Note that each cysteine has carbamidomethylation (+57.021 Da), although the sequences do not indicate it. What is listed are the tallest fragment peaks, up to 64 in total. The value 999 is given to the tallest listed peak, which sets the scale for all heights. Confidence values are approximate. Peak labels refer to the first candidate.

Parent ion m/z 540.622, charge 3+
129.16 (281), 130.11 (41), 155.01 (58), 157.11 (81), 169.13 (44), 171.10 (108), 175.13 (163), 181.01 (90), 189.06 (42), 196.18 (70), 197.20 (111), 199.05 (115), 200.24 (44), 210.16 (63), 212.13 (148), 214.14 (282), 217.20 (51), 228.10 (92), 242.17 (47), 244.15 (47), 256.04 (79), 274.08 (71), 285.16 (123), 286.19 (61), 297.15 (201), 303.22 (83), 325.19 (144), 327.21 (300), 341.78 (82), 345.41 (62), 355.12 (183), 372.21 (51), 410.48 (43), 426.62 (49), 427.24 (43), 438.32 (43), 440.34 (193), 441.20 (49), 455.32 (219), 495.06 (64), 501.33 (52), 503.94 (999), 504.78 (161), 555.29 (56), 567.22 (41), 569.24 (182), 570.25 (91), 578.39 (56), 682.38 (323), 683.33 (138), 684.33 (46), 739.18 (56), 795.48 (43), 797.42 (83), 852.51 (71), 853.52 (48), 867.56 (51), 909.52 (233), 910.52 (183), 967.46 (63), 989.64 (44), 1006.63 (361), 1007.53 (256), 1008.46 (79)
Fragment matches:
  175.13 y1
  303.22 y2
  440.34 y3
  569.24 y4
  682.38 y5
  341.78 y5++
  795.48 y6
  852.51 y7
  909.52 y8
  455.32 y8++
  1006.63 y9
  503.94 y9++
  217.20 b2
  274.08 b3
  501.33 b5
  157.11 y1-H2O
  199.05 b2-H2O
  256.04 b3-H2O
  355.12 b4-H2O
  189.06 a2
  441.20 y3 isotope
  570.25 y4 isotope
  683.33 y5 isotope
  853.52 y7 isotope
  1007.53 y9 isotope
Ranking:
- ESGVQIPGGIIEHQR (confidence 99%)
Elemental formula: C69H114N22O23 | Theoretical neutral mass: 1618.8427 Da | Bond coverage: 12 of 14 | Observed mass: 1618.844 Da | Residues whose order the peaks leave open: E1-S2, V4-Q5

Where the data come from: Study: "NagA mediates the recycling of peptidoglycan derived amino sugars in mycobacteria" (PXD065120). The sample comes from Mycolicibacterium smegmatis. Conditions of this sample: material: whole cells; medium: Middlebrook 7H9; time: mid-exponential phase (OD600 0.8); genotype: nagA deletion mutant. The proteins had been digested by trypsin. Measured on Orbitrap Fusion. Low-resolution MS/MS; allow 0.5 m/z on fragment masses.